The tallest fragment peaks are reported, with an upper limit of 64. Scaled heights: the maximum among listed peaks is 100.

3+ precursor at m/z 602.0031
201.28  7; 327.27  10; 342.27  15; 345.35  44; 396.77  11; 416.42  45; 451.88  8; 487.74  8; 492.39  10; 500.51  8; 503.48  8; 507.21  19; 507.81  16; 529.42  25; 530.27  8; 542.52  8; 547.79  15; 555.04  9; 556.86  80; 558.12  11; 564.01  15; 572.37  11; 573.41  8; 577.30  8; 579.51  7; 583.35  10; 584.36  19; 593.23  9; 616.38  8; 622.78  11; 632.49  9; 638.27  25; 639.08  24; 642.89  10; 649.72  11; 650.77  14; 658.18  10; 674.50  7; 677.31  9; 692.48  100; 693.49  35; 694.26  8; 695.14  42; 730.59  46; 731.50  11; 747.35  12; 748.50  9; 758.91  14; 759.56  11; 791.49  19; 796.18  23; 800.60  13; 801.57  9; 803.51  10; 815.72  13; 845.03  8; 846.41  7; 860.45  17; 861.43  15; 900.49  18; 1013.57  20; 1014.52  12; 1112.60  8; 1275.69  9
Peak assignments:
* 345.35 = y3 +GLR
* 416.42 = y4 +A
* 529.42 = y5 +L
* 692.48 = y6 +Y
* 791.49 = y7 +V
* 796.18 = y14²⁺
* 572.37 = b5
* 900.49 = b8 +TIN
* 1013.57 = b9 +L
* 507.21 = b9²⁺
* 1112.60 = b10 +V
* 556.86 = b10²⁺
* 1275.69 = b11 +Y
* 638.27 = b11²⁺
* 695.14 = b12²⁺ +L
* 730.59 = b13²⁺ +A
* 758.91 = b14²⁺ +G
* 815.72 = b15²⁺ +L
* 327.27 = y3-H2O
* 674.50 = y6-H2O
* 530.27 = y5 M+1
* 693.49 = y6 M+1
* 1014.52 = b9 M+1
Top candidate: NVEQTTINLVYLAGLR (99%)
Molecular formula: C80H134N22O25
Monoisotopic mass: 1802.9890 Da
Intensity explained: 59%
Neutral mass: 1802.987 Da
Order taken from the database: N1-V2, E3-T5, T6-N8

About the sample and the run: Species listed for the study: Bathymodiolus thermophilus and Bathymodiolus azoricus. Proteins were cut into peptides with trypsin. The fragment scans are low resolution (about ±0.5 m/z).